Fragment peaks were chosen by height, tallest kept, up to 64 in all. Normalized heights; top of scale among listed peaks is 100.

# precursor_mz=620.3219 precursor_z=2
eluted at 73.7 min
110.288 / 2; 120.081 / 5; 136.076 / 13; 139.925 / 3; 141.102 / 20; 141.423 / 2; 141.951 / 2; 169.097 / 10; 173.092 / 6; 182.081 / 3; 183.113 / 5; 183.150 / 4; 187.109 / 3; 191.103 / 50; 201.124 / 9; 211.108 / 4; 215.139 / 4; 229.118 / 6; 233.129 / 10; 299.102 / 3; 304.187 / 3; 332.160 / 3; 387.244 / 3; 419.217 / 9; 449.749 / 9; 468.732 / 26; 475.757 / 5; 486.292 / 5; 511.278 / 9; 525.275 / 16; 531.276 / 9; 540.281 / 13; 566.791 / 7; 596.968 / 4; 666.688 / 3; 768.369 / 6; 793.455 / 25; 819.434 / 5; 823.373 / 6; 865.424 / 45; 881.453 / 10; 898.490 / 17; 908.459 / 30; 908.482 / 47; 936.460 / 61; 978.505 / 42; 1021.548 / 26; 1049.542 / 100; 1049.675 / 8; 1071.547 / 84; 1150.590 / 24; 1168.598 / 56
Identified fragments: b9 (1049.542) | y9 (1071.547) | b8 (936.460) | y10 (1168.598) | y2 (191.103) | y8 (908.482) | a8 (908.459) | a9 (1021.548) | b8²⁺ (468.732) | y7 (793.455) | b10 (1150.590) | a2 (141.102) | b9²⁺ (525.275) | Y immonium (136.076) | b2 (169.097) | b10-H2O²⁺ (566.791) | y2-H2O (173.092) | b7 (823.373) | int. IT (215.139) | b3 (332.160) | y3 (304.187)
Top candidate: APYDGRYLITA
Conf.: 99%
Mods: none
Molecular formula: C57H86N14O17
Share of listed intensity explained: 70%
Cleavages seen: 8 of 10
Protein's organism: Homo sapiens
Observed mass: 1238.629 Da
Order not fixed by the main ion series: G5-Y7

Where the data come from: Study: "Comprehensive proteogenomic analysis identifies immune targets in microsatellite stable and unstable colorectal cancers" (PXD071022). Sampled organism(s): Homo sapiens. Recorded for this sample: material: primary tumor tissue (colon); clinical group: colorectal adenocarcinoma; extract: HLA class I peptides (W6/32 immunoprecipitation). The spectra come from peptides that were not subjected to protease digestion. Instrument of acquisition: Orbitrap Ascend.